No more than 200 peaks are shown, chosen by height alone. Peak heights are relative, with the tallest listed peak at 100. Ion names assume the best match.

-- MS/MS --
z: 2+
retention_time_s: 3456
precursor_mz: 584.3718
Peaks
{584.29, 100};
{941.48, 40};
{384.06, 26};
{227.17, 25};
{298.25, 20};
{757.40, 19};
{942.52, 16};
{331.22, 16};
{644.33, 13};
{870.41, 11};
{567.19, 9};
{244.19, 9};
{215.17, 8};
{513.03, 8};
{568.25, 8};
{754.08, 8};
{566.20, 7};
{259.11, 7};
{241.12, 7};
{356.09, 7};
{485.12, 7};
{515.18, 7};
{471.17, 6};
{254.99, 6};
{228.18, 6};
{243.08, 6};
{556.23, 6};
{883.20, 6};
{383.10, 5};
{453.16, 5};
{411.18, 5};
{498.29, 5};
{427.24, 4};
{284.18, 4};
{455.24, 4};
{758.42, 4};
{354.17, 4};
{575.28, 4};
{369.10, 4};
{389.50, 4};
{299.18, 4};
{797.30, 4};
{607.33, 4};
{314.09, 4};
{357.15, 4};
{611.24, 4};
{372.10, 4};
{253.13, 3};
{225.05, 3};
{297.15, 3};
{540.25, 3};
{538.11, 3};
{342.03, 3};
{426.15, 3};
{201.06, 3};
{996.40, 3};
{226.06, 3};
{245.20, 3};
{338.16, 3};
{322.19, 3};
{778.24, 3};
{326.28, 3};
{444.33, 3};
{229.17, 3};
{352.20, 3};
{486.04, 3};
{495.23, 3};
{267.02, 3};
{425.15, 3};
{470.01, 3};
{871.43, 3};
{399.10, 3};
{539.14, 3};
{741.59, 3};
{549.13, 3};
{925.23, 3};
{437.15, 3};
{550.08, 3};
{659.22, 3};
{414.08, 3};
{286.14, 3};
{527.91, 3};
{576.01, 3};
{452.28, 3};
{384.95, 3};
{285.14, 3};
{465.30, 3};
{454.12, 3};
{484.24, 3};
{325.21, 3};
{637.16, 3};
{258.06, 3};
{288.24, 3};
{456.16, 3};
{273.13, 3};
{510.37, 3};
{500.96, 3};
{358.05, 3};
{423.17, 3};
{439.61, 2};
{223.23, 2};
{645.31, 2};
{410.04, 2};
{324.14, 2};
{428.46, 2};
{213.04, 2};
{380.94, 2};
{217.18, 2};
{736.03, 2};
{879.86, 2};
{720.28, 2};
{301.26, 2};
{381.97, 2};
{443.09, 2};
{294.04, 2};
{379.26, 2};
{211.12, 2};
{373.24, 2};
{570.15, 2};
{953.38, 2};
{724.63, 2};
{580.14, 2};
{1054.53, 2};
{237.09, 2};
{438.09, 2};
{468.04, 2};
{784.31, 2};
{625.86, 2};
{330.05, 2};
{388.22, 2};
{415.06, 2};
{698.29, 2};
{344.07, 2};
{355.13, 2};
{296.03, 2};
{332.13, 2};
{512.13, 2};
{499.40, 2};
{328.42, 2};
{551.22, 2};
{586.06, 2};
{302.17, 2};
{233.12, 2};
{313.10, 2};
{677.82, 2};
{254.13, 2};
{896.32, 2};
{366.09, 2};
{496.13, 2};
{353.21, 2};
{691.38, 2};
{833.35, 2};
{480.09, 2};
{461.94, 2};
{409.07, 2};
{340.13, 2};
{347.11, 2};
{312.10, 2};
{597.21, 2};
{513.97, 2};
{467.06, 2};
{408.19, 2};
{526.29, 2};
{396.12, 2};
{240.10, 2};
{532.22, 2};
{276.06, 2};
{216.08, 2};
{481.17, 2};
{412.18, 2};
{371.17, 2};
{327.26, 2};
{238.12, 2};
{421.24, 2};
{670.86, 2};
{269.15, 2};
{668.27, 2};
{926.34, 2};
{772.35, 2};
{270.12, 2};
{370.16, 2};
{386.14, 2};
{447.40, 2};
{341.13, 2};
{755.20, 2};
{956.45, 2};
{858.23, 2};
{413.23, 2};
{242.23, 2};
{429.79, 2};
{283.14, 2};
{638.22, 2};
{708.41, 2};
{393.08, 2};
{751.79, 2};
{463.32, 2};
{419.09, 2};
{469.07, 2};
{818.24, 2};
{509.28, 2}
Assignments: 244.19 = y2 +PK, 331.22 = y3 +S, 444.33 = y4 +I, 515.18 = y5 +A, 644.33 = y6 +E, 757.40 = y7 +L, 870.41 = y8 +L, 941.48 = y9 +A, 227.17 = b2 +LI, 298.25 = b3 +A, 411.18 = b4 +L, 498.29 = y5-NH3, 575.28 = p-H2O^2, 412.18 = b4+i, 499.40 = y5-NH3+i, 645.31 = y6+i, 758.42 = y7+i, 871.43 = y8+i, 942.52 = y9+i
Possible sequences:
1) LIALLEAISPK | 0.99
Modified residues: none | Error: +1.4 ppm | Explained intensity: 24% | Cleavages seen: 8 of 10 | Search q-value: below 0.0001 | From protein: Replicative helicase loading/DNA remodeling protein DnaB (dnaB, P07908) | Location: 311-321 | Organism: Bacillus subtilis

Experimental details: The material is from Bacillus subtilis subsp. subtilis NCIB 3610 = ATCC 6051 = DSM 10. Experimental condition: strain: NCIB 3610; material: pellicle biofilm cells; time: 32 h. The sample was digested using trypsin. MS/MS fragmentation: HCD. Fragments were measured at unit resolution, so match them within 0.5 m/z.